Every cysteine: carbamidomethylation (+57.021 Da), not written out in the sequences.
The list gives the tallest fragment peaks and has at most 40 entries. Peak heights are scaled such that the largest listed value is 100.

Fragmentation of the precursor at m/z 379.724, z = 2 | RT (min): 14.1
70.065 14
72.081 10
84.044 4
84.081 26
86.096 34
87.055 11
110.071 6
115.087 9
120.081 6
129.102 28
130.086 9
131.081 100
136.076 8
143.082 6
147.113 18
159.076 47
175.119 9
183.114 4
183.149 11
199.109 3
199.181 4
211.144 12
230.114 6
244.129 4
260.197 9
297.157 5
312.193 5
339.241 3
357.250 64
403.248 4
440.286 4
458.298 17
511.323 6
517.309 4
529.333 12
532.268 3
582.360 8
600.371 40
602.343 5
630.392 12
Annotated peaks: [(70.065, "imm(P)"), (84.081, "imm(K-17)"), (86.096, "imm(L/I)"), (115.087, "int. AA-28"), (129.102, "y1-18"), (130.086, "y1-17"), (131.081, "a2"), (143.082, "int. AA"), (147.113, "y1"), (159.076, "b2"), (183.149, "int. PL-28"), (199.109, "int. TP"), (211.144, "int. PL"), (230.114, "b3"), (244.129, "int. AAT"), (260.197, "y2"), (312.193, "int. TPL"), (339.241, "y3-18"), (357.250, "y3"), (440.286, "y4-18"), (458.298, "y4"), (511.323, "y5-18"), (529.333, "y5"), (582.360, "y6-18"), (600.371, "y6")]
ID: SAAATPLK - 99%
Formula: C33H59N9O11; Explained intensity: 84%; Cleavages seen: 6 of 7; Organism: Toxoplasma gondii; Neutral mass: 757.433 Da

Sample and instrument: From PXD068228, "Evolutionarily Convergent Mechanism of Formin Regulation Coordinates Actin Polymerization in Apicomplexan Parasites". The sample derives from Toxoplasma gondii ME49. Bead-bound proteins boiled in reducing buffer, partly separated on 12% Bis-Tris gel, Coomassie-stained, excised, reduced, alkylated, trypsin-digested in gel; 2 h C18 nanoLC on Orbitrap Eclipse, data-dependent HCD MS2. Conditions of this sample: strain: ME49; extract: in-gel tryptic digest. Peptides were generated by digestion with trypsin. The mass spectrometer was Orbitrap Eclipse.